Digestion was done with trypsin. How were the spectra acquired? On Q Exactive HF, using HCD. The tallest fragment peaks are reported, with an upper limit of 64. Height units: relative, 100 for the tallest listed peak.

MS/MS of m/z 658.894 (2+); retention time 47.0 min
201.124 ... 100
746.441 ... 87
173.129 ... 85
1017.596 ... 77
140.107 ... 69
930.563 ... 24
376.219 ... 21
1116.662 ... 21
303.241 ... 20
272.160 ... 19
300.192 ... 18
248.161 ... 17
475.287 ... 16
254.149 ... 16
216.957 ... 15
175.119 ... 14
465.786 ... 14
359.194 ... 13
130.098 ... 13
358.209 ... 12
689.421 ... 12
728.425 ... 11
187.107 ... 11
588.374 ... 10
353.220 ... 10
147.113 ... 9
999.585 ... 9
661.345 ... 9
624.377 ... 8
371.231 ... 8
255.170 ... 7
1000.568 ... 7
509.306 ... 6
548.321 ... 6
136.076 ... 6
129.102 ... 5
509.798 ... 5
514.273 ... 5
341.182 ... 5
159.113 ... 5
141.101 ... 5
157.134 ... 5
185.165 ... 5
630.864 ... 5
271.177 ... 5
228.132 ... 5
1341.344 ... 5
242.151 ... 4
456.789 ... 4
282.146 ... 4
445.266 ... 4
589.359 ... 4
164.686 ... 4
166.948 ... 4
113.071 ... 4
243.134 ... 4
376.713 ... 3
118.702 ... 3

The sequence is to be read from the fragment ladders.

Taking the precursor at m/z 658.894 with its charge of 2+, we get a neutral mass of 1315.773 Da.

We read the y series from the C-terminus, starting from water plus a proton (19.018):
y1 147.113: +128.095 = K
y2 248.161: +101.048 = T
y3 376.219: +128.058 = Q
y4 475.287: +99.068 = V
y5 588.374: +113.087 = L/I
y6 689.421: +101.047 = T
y7 746.441: +57.020 = G
y? 930.563: +184.122 = a gap that fits A + L/I (order open)
y? 1017.596: +87.033 = S
y? 1116.662: +99.066 = V
From the end of the y ladder to the whole peptide (MH+): 200.12 = a gap that fits L/I + S, or T + V (order open)

b series from the N-terminal end, starting value H+ (1.007):
b2 201.124: +200.117 = a gap that fits L/I + S, or T + V (order open)
b3 300.192: +99.068 = V

Partial sequence: [gap 200.117]VS[gap 184.122]GTLVQTK. L is written for L/I.

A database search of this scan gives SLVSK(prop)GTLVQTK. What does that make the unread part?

200.117 = SL (calculated 200.116)
184.122 = K(prop) (calculated 184.121)
Peptide mass: 1315.771 Da (calculated).

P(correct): 90%
Annotated peaks: 129.102 y1-H2O, 147.113 y1, 159.113 internal VS-CO, 173.129 a2, 187.107 internal VS, 201.124 b2, 242.151 internal K(prop)G, 248.161 y2, 254.149 internal SK(prop)-H2O, 272.160 internal SK(prop), 300.192 b3, 353.220 internal VSK(prop)-H2O, 358.209 y3-H2O, 359.194 y3-NH3, 371.231 internal VSK(prop), 376.219 y3, 465.786 y8++, 475.287 y4, 509.306 y9++, 588.374 y5, 689.421 y6, 728.425 y7-H2O, 746.441 y7, 930.563 y8, 999.585 y9-H2O, 1000.568 y9-NH3, 1017.596 y9, 1116.662 y10